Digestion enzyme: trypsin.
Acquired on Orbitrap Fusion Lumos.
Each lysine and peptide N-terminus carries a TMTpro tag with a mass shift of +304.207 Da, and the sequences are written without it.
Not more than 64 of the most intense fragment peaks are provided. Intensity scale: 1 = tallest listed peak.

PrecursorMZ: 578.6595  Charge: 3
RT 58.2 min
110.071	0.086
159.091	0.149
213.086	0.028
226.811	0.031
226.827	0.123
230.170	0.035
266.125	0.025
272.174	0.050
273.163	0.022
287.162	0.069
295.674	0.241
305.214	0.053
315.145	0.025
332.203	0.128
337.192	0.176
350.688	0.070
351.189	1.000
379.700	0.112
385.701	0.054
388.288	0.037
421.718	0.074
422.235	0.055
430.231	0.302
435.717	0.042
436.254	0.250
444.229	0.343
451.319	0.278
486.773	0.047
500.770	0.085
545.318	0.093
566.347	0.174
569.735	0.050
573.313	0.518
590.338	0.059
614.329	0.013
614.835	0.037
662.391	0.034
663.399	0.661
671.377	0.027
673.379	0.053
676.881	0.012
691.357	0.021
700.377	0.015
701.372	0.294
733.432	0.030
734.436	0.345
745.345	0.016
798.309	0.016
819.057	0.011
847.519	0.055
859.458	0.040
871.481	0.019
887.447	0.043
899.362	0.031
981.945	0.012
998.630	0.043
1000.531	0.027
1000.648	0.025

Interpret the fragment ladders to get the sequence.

Precursor neutral mass is 1732.957 Da (m/z 578.6595, charge state 3+).

Beginning at water plus a proton (19.018), read the y ions from the C-terminus:
y1 451.319: +432.301 = K(+304.21)
y2 566.347: +115.028 = D
y3 663.399: +97.052 = P
y4 734.436: +71.037 = A
y5 847.519: +113.083 = L/I
Interval from the last y ion to the full peptide (MH+): 886.44 = an open gap

b series read N-terminus first; origin at a proton (1.007):
b1 436.254: +435.247 = M with the terminal +304.21
b2 573.313: +137.059 = H
b3 701.372: +128.059 = Q
b4 887.447: +186.075 = W
b5 1000.531: +113.084 = L/I

It matches MHQWIAPDK, which is 1732.958 Da by calculation. The steps do not tell L from I, so the letters chosen there are not shown by the ladders.

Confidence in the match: very strong, 99%
What each peak is: 351.189 = b3^2, 663.399 = y3, 573.313 = b2, 734.436 = y4, 444.229 = b4^2, 701.372 = b3, 451.319 = y1, 436.254 = b1, 566.347 = y2, 159.091 = W immonium, 332.203 = y3^2, 545.318 = a2, 110.071 = H immonium, 500.770 = b5^2, 287.162 = b2^2, 847.519 = y5, 673.379 = a3, 305.214 = cleaved tag, 887.447 = b4, 435.717 = b4-17^2, 859.458 = a4, 213.086 = int(PD), 1000.531 = b5, 266.125 = int(HQ), 315.145 = int(QW)